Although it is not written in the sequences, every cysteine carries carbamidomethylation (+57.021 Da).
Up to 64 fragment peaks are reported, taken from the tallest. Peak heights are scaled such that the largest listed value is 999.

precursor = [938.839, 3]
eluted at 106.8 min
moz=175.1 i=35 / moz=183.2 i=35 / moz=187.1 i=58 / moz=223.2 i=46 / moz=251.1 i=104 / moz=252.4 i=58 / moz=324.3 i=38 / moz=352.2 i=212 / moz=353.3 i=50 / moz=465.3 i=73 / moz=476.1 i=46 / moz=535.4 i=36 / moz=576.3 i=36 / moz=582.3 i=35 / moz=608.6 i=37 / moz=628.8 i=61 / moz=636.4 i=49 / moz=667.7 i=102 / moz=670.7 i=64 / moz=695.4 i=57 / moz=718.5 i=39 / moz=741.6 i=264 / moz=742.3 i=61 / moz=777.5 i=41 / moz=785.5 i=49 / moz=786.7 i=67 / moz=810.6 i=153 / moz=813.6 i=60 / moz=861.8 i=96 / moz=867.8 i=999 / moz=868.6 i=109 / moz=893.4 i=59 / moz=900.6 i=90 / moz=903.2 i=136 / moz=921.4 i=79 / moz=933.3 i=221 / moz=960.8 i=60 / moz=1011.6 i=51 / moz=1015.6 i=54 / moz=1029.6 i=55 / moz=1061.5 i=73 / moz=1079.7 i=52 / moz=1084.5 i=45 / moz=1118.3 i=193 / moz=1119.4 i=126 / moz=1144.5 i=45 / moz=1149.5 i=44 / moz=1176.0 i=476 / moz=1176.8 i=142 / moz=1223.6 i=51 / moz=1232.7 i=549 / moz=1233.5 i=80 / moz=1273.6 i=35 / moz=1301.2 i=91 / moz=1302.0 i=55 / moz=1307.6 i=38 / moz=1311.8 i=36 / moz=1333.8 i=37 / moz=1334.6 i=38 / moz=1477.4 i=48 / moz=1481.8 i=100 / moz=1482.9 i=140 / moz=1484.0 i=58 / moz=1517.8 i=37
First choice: TLHLDDSIDSVHPIQDKDAILSILR
Estimated confidence: 99%
Elemental formula: C123H204N34O41 | Bonds covered: 12 of 24 | From protein: Apolipoprotein Bb, tandem duplicate 1 isoform X1 (apobb.1, A0A8M2B7H0) | Neutral mass: 2813.495 Da | Order taken from the database: T1-L2, S7-I8, S10-H12, P13-I14, Q15-K17, A19-L24
Identified fragments: 175.1 is y1, 785.5 is y7, 900.6 is y8, 636.4 is y11++, 1481.8 is y13, 741.6 is y13++, 903.2 is y16++, 960.8 is y17++, 1118.3 is y20++, 1176.0 is y21++, 1301.2 is y23++, 867.8 is y23+++, 352.2 is b3, 465.3 is b4, 695.4 is b6, 667.7 is b12++, 1015.6 is b18++, 1011.6 is y9-NH3, 1311.8 is b24-H2O++, 187.1 is a2, 324.3 is a3, 353.3 is b3 iso1

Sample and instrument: This sample is of Danio rerio origin. Peptides were produced with trypsin as the protease. Fragment spectra were generated by HCD and measured on LTQ Orbitrap. Expect fragment mass errors of up to 0.5 m/z.